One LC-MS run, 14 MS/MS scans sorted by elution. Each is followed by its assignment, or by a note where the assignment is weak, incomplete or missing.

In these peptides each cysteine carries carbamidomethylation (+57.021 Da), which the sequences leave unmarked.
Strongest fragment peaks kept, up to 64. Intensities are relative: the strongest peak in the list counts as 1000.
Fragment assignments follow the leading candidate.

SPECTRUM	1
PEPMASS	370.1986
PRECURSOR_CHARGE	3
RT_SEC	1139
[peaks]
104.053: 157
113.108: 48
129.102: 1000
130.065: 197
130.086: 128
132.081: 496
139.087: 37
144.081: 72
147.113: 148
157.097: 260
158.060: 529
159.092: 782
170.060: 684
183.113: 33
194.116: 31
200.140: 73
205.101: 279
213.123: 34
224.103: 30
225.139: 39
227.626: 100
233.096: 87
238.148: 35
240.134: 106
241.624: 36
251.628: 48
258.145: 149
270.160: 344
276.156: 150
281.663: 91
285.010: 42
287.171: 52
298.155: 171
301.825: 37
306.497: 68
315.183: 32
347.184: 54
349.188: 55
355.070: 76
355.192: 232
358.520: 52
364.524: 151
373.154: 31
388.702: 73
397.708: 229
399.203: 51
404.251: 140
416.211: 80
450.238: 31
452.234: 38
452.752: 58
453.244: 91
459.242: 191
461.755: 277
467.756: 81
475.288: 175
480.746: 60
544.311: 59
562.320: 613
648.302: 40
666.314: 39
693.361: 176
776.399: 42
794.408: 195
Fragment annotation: 147.113 = y1, 276.156 = y2, 404.251 = y3, 475.288 = y4, 238.148 = y4++, 562.320 = y5, 281.663 = y5++, 693.361 = y6, 347.184 = y6++, 794.408 = y7, 397.708 = y7++, 461.755 = y8++, 315.183 = b2, 129.102 = y1-H2O, 130.086 = y1-NH3, 258.145 = y2-H2O, 194.116 = y3-NH3++, 544.311 = y5-H2O, 776.399 = y7-H2O, 388.702 = y7-H2O++, 452.752 = y8-H2O++, 453.244 = y8-NH3++, 298.155 = b2-NH3, 399.203 = b3-NH3, 364.524 = parent-NH3+++, 200.140 = internal-AK, 205.101 = internal-TM-CO, 233.096 = internal-TM, 287.171 = internal-SAK, 416.211 = internal-SAKE, 104.053 = imm. M, 159.092 = imm. W
Candidate: WKTMSAKEK
Certainty: firm

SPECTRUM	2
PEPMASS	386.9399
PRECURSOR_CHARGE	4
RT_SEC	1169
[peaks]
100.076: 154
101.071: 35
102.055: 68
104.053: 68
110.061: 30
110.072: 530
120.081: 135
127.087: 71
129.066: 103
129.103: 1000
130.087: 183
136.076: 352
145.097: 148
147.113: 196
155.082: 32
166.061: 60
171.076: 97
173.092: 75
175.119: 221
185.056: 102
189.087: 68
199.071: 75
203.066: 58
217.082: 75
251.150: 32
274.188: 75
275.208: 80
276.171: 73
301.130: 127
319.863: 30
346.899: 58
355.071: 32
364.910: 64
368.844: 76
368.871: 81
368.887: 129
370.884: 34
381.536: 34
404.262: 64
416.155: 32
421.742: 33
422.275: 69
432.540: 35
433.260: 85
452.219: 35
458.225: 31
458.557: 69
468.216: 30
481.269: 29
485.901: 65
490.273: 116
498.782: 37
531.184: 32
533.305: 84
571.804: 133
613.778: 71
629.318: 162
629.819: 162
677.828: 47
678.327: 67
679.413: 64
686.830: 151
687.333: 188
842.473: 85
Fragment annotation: 147.113 = y1, 275.208 = y2, 422.275 = y3, 679.413 = y5, 842.473 = y6, 421.742 = y6++, 490.273 = y7++, 571.804 = y8++, 381.536 = y8+++, 629.318 = y9++, 686.830 = y10++, 458.225 = y10+++, 173.092 = b2, 129.103 = y1-H2O, 130.087 = y1-NH3, 481.269 = y7-H2O++, 677.828 = y10-H2O++, 155.082 = b2-H2O, 145.097 = a2, 189.087 = internal-TD-CO, 199.071 = internal-TD-H2O, 217.082 = internal-TD, 276.171 = internal-KF, 301.130 = internal-YH, 416.155 = internal-DYH, 531.184 = internal-DDYH, 533.305 = internal-EKFK, 102.055 = imm. E, 110.072 = imm. H, 120.081 = imm. F, 136.076 = imm. Y, 629.819 = y9++ isotope, 678.327 = y10-H2O++ isotope, 687.333 = y10++ isotope
Candidate: ATDDYHYEKFKK
Certainty: firm

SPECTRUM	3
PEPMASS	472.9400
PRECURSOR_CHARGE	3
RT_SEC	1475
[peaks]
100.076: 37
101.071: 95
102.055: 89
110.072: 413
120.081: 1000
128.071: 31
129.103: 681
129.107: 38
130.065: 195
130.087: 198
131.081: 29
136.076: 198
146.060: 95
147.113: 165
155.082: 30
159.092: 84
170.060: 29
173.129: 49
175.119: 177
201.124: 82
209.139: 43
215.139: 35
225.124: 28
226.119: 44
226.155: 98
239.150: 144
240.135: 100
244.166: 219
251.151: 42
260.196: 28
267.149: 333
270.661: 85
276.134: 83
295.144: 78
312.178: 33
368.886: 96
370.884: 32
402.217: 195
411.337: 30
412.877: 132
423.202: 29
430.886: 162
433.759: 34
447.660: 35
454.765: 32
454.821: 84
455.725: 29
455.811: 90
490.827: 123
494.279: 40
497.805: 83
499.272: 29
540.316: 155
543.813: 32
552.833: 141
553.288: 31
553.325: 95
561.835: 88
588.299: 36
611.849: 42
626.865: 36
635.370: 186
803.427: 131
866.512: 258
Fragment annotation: 147.113 = y1, 244.166 = y2, 540.316 = y5, 270.661 = y5++, 866.512 = y8, 433.759 = y8++, 497.805 = y9++, 561.835 = y10++, 635.370 = y11++, 295.144 = b2, 423.202 = b3, 129.103 = y1-H2O, 130.087 = y1-NH3, 226.155 = y2-H2O, 312.178 = y6-H2O++, 552.833 = y10-H2O++, 553.325 = y10-NH3++, 267.149 = a2, 226.119 = internal-PQ, 276.134 = internal-FQ, 101.071 = imm. Q, 120.081 = imm. F
Candidate: FFQKPKTPQAPK
Certainty: firm

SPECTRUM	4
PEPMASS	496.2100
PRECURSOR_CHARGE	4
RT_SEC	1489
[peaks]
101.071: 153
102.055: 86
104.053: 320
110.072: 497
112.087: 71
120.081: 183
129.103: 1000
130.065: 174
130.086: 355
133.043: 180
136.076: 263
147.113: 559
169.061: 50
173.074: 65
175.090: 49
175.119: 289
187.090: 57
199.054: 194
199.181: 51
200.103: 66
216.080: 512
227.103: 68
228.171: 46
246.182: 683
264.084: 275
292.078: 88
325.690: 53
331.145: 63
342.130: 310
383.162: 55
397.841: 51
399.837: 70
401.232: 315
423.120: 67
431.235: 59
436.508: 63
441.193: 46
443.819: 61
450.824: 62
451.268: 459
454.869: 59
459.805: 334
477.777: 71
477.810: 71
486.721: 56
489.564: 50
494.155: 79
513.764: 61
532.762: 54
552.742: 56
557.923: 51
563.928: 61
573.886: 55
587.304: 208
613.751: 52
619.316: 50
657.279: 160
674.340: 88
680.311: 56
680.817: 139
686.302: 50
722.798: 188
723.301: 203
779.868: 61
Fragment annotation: 147.113 = y1, 246.182 = y2, 587.304 = y5, 674.340 = y6, 680.817 = y11++, 292.078 = b2, 423.120 = b3, 494.155 = b4, 129.103 = y1-H2O, 130.086 = y1-NH3, 228.171 = y2-H2O, 532.762 = y9-H2O++, 133.043 = a1, 264.084 = a2, 331.145 = internal-MAQ, 342.130 = internal-PED, 101.071 = imm. Q, 102.055 = imm. E, 104.053 = imm. M, 110.072 = imm. H, 112.087 = imm. R-NH3, 136.076 = imm. Y
Candidate: CMMAQYN(+0.98)RHDSPEDVK
Certainty: fair
Other possibilities: CMMAQ(+0.98)YNRHDSPEDVK (speculative); CMMAQYNRHDSPEDVK selected as M+1 (speculative)

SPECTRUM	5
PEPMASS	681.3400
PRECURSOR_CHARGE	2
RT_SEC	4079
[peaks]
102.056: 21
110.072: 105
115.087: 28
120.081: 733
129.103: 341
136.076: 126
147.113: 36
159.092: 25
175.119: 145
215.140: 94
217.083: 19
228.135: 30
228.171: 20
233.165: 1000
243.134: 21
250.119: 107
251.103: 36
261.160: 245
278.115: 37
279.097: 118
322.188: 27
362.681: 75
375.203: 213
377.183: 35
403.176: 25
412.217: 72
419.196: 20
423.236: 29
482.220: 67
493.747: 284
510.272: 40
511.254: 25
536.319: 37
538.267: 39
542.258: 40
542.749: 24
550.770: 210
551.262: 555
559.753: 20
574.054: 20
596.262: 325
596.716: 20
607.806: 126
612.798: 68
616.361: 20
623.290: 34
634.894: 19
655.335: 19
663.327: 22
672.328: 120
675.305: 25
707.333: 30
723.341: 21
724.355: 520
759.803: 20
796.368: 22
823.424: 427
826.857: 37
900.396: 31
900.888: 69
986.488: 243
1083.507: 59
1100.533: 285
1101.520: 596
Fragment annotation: 175.119 = y1, 322.188 = y2, 482.220 = y3, 596.262 = y4, 724.355 = y5, 362.681 = y5++, 823.424 = y6, 412.217 = y6++, 986.488 = y7, 493.747 = y7++, 1100.533 = y8, 550.770 = y8++, 261.160 = b2, 375.203 = b3, 538.267 = b4, 707.333 = y5-NH3, 1083.507 = y8-NH3, 542.258 = y8-NH3++, 511.254 = b8-H2O++, 233.165 = a2, 510.272 = a4, 672.328 = parent-NH3++, 228.135 = internal-IN, 228.171 = internal-VK, 250.119 = internal-NY-CO, 278.115 = internal-NY, 377.183 = internal-NYV, 403.176 = internal-KNC, 120.081 = imm. F, 136.076 = imm. Y
Candidate: FINYVKNCFR selected as M+1
Certainty: tentative
Other possibilities: FIN(+0.98)YVKNCFR (tentative)
The 1 Da shift has two readings: isotope or deamidation.

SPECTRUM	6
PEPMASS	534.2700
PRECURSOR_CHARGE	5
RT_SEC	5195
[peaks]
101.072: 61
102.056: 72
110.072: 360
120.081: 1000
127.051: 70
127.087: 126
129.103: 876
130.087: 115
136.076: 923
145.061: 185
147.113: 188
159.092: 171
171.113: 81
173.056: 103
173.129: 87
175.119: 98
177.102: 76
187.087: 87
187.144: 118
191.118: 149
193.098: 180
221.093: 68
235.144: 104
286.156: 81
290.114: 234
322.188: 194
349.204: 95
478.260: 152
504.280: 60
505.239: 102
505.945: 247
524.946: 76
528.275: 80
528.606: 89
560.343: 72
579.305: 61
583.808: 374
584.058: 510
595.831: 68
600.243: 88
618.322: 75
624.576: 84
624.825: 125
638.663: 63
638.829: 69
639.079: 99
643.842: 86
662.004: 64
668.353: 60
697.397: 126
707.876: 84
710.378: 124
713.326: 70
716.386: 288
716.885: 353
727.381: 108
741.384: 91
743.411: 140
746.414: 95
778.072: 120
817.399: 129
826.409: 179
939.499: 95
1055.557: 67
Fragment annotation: 147.113 = y1, 560.343 = y5, 697.397 = y6, 349.204 = y6++, 643.842 = y11++, 505.945 = y13+++, 778.072 = y20+++, 173.056 = b2, 129.103 = y1-H2O, 130.087 = y1-NH3, 1055.557 = y18-H2O++, 145.061 = a2, 101.072 = imm. Q, 102.056 = imm. E, 110.072 = imm. H, 120.081 = imm. F, 136.076 = imm. Y
Candidate: N(+0.98)GYGFINRNDTKEDVFVHQTAIK
Certainty: good

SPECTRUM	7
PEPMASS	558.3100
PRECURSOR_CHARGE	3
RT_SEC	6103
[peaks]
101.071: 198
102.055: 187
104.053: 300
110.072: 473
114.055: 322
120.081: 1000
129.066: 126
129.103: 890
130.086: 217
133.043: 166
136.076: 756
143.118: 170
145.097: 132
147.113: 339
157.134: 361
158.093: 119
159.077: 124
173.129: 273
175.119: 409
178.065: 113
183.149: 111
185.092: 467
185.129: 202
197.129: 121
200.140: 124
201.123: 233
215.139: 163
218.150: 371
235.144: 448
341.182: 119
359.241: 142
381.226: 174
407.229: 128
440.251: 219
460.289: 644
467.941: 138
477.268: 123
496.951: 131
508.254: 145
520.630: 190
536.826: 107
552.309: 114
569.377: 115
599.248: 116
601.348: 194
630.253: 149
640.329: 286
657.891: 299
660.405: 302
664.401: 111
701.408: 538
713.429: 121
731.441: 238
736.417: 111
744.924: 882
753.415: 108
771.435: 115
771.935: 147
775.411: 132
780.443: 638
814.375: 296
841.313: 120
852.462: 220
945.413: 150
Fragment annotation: 147.113 = y1, 218.150 = y2, 536.826 = y9++, 601.348 = y10++, 657.891 = y11++, 701.408 = y12++, 467.941 = y12+++, 744.924 = y13++, 496.951 = y13+++, 780.443 = y14++, 520.630 = y14+++, 114.055 = b1, 185.092 = b2, 129.103 = y1-H2O, 130.086 = y1-NH3, 200.140 = y2-H2O, 201.123 = y2-NH3, 736.417 = y13-NH3++, 771.435 = y14-H2O++, 771.935 = y14-NH3++, 552.309 = parent-H2O+++, 101.071 = imm. Q, 102.055 = imm. E
Candidate: (+42.01)-AASSLEQKLSRLEAK
Certainty: good

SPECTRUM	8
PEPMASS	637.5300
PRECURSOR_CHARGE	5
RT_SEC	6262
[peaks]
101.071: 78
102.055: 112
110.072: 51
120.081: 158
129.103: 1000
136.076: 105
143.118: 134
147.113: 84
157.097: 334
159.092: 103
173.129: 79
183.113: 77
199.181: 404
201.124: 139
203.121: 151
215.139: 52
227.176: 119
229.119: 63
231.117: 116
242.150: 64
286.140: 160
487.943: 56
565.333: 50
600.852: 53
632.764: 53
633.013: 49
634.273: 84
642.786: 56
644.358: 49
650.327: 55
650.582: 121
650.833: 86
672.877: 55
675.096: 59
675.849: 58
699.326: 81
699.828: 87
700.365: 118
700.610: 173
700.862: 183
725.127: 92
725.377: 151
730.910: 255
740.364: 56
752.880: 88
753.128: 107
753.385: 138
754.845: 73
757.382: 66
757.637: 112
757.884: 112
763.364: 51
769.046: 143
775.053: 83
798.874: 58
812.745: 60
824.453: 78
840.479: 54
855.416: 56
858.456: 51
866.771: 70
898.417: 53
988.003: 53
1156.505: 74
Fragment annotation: 147.113 = y1, 565.333 = y12++, 600.852 = y13++, 730.910 = y15++, 866.771 = y25+++, 157.097 = b2, 286.140 = b3, 201.124 = y2-NH3, 129.103 = a2, 242.150 = internal-ALG, 101.071 = imm. Q, 102.055 = imm. E, 110.072 = imm. H, 136.076 = imm. Y, 159.092 = imm. W
Candidate: GVEVTVGHEQEEGGKWPYAGTAEAIKALGAK selected as M+1
Certainty: tentative

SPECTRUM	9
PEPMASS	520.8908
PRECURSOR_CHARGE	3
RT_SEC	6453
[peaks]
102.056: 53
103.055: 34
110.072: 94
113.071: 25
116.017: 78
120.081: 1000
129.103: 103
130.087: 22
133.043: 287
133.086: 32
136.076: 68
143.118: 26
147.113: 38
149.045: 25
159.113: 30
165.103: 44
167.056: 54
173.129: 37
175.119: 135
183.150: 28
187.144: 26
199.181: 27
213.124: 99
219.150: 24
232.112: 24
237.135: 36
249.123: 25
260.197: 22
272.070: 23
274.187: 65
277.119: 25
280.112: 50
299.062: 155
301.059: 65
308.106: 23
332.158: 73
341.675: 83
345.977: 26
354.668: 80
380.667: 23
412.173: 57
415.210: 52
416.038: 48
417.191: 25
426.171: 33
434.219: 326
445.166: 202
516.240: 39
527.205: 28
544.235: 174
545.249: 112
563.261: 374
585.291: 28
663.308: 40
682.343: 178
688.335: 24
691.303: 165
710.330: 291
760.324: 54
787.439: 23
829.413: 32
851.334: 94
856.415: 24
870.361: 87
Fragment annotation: 175.119 = y1, 274.187 = y2, 434.219 = y3, 563.261 = y4, 710.330 = y5, 870.361 = y6, 308.106 = b2, 445.166 = b3, 544.235 = b4, 691.303 = b5, 851.334 = b6, 426.171 = b6++, 417.191 = y3-NH3, 545.249 = y4-H2O, 133.043 = a1, 280.112 = a2, 516.240 = a4, 663.308 = a5, 237.135 = internal-HV, 249.123 = internal-FE-CO, 277.119 = internal-FE, 102.056 = imm. E, 110.072 = imm. H, 120.081 = imm. F
Candidate: CFHVFCFECVR
Certainty: firm

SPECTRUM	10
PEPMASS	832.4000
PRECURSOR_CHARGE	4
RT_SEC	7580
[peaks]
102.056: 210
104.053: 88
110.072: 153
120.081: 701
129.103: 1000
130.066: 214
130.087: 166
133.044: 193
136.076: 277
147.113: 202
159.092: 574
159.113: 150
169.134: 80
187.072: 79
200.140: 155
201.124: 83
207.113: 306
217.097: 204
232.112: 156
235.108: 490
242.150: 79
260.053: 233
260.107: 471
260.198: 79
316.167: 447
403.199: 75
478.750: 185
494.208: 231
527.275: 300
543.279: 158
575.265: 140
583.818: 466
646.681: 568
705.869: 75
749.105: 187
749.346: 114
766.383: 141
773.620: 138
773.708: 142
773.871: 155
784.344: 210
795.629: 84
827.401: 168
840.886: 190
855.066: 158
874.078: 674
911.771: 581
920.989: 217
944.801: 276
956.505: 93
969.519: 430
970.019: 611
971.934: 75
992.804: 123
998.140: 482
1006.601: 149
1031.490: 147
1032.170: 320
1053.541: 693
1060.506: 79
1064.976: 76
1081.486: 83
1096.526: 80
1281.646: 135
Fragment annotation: 147.113 = y1, 260.198 = y2, 478.750 = y8++, 1053.541 = y9, 527.275 = y9++, 583.818 = y10++, 1281.646 = y11, 1096.526 = y19++, 855.066 = y22+++, 874.078 = y23+++, 911.771 = y24+++, 944.801 = y25+++, 998.140 = y26+++, 773.620 = y27++++, 235.108 = b2, 494.208 = b4, 1060.506 = b28+++, 129.103 = y1-H2O, 130.087 = y1-NH3, 217.097 = b2-H2O, 316.167 = b3-H2O, 575.265 = b5-H2O, 207.113 = a2, 200.140 = internal-AK, 232.112 = internal-VC-CO, 260.107 = internal-VC, 102.056 = imm. E, 104.053 = imm. M, 110.072 = imm. H, 120.081 = imm. F, 133.044 = imm. C(cam), 773.871 = y27++++ isotope
Candidate: FSVCVLGDQQHCDEAKAVDIPHMDIEALK selected as M+1
Certainty: good

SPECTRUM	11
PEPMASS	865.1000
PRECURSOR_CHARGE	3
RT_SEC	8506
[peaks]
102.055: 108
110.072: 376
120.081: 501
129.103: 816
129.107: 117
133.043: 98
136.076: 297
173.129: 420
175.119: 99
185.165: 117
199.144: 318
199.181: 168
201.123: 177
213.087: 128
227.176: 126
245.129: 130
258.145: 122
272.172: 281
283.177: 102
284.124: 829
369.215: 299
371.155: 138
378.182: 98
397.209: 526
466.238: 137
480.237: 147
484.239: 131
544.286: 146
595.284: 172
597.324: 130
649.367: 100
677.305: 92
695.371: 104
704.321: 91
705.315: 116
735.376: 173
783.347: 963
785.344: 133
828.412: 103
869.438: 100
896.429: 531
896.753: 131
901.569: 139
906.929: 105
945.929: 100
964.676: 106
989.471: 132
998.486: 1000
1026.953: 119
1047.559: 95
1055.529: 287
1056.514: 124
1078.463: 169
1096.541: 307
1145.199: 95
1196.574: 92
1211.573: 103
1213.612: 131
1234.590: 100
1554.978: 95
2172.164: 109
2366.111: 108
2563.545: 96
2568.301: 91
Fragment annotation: 175.119 = y1, 466.238 = y4, 595.284 = y5, 783.347 = y7, 896.429 = y8, 1096.541 = y10, 1211.573 = y11, 998.486 = y18++, 1196.574 = y22++, 201.123 = b2, 484.239 = b5, 597.324 = b6, 705.315 = y13-NH3++, 989.471 = y18-H2O++, 1047.559 = b10-H2O, 173.129 = a2, 283.177 = internal-PGK, 284.124 = internal-PDA, 371.155 = internal-SPDA, 397.209 = internal-PDAI, 102.055 = imm. E, 120.081 = imm. F
Candidate: LSPDAIPGKWTSQDSLLGMEFSGR selected as M+1
Certainty: good

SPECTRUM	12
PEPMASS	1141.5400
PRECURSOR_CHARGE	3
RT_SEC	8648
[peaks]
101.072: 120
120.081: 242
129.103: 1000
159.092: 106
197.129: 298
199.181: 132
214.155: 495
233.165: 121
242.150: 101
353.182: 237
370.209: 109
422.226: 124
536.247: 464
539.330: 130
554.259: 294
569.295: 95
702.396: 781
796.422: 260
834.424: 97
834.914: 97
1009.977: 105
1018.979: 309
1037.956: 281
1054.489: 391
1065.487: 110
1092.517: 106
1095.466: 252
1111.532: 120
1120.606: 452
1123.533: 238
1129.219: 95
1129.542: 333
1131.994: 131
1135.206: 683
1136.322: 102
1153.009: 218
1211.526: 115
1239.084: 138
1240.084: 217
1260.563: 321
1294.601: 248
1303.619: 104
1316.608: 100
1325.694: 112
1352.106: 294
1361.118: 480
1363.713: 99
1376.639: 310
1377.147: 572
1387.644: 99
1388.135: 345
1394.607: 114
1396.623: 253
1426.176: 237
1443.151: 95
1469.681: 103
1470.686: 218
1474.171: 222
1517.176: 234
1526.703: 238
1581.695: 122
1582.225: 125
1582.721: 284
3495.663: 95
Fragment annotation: 422.226 = y4, 569.295 = y5, 796.422 = y7, 1120.606 = y10, 1009.977 = y18++, 1123.533 = y20++, 1303.619 = y23++, 1377.147 = y24++, 242.150 = b2, 370.209 = b3, 129.103 = y1-H2O, 1065.487 = y19-NH3++, 1294.601 = y23-H2O++, 1582.225 = y28-H2O++, 1582.721 = y28-NH3++, 353.182 = b3-NH3, 554.259 = b5-NH3, 101.072 = a1, 214.155 = a2, 120.081 = imm. F
Candidate: QIQNSVFQTMVQMQHSGDN(+0.98)QPQVNLFSSTK
Certainty: tentative
Other possibilities: QIQNSVFQTMVQMQHSGDNQ(+0.98)PQVNLFSSTK (speculative); QIQNSVFQTMVQMQ(+0.98)HSGDNQPQVNLFSSTK (speculative)
The doubt is over which residue is modified.

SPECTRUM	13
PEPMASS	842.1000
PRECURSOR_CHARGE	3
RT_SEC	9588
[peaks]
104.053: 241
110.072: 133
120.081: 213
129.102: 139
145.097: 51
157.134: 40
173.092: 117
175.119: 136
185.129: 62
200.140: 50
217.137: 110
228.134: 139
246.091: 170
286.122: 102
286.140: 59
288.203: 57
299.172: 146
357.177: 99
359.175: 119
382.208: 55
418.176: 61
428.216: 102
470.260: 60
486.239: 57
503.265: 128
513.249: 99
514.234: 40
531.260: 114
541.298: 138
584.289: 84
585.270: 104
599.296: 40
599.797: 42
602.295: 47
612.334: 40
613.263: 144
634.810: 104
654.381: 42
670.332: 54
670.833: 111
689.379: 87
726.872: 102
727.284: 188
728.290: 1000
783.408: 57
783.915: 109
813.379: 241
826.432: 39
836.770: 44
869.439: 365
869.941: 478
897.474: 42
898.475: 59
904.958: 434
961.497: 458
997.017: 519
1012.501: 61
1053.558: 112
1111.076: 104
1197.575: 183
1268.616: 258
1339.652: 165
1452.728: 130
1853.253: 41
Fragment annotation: 175.119 = y1, 288.203 = y2, 689.379 = y5, 826.432 = y6, 897.474 = y7, 1012.501 = y8, 1197.575 = y10, 599.296 = y10++, 1268.616 = y11, 634.810 = y11++, 1339.652 = y12, 670.332 = y12++, 1452.728 = y13, 726.872 = y13++, 783.408 = y14++, 869.439 = y16++, 904.958 = y17++, 961.497 = y18++, 997.017 = y19++, 1053.558 = y20++, 173.092 = b2, 418.176 = b4, 531.260 = b5, 602.295 = b6, 286.122 = b3-H2O, 513.249 = b5-H2O, 514.234 = b5-NH3, 584.289 = b6-H2O, 585.270 = b6-NH3, 145.097 = a2, 503.265 = a5, 157.134 = internal-LA-CO, 185.129 = internal-LA, 200.140 = internal-NL-CO, 228.134 = internal-NL, 246.091 = internal-MN, 286.140 = internal-GDI, 299.172 = internal-NLA, 357.177 = internal-LAGD, 359.175 = internal-MNL, 104.053 = imm. M, 110.072 = imm. H, 599.797 = y10++ isotope, 670.833 = y12++ isotope, 783.915 = y14++ isotope, 869.941 = y16++ isotope, 898.475 = y7 isotope
Candidate: ATMNLALAGDILAAGQDAHCQLLR selected as M+1
Certainty: good

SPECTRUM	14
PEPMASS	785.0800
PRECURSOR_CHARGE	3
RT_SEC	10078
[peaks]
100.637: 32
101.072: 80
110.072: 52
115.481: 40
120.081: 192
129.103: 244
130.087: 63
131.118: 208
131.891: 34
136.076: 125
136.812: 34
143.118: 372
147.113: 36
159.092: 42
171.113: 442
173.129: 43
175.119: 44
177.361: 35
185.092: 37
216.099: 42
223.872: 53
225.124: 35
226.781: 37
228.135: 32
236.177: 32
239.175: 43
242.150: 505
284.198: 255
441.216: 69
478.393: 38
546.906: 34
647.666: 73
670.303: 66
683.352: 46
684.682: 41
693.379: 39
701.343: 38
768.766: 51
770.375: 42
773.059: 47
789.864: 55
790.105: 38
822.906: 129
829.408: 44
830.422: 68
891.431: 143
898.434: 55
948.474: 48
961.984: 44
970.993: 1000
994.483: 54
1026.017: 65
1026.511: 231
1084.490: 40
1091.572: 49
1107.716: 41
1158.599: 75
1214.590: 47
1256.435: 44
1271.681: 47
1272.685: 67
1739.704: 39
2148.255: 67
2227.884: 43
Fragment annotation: 147.113 = y1, 441.216 = y3, 683.352 = y5, 830.422 = y6, 1158.599 = y9, 1271.681 = y10, 970.993 = y16++, 1091.572 = y18++, 171.113 = b2, 284.198 = b3, 129.103 = y1-H2O, 130.087 = y1-NH3, 961.984 = y16-H2O++, 1026.017 = y17-H2O++, 1026.511 = y17-NH3++, 143.118 = a2, 185.092 = internal-PS, 228.135 = internal-IN, 242.150 = internal-LQ, 670.303 = internal-PSINEE, 101.072 = imm. Q, 120.081 = imm. F, 136.076 = imm. Y, 1272.685 = y10 isotope
Candidate: AVLQPSINEEIQTVFNKYMK selected as M+1
Certainty: good

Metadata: Organism: Homo sapiens. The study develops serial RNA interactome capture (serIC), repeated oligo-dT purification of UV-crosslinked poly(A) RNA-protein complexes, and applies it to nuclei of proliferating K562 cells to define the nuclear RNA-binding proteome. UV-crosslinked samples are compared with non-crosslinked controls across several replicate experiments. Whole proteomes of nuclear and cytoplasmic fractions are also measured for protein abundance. Proteolytic enzyme: trypsin. Fragment ions were generated by HCD.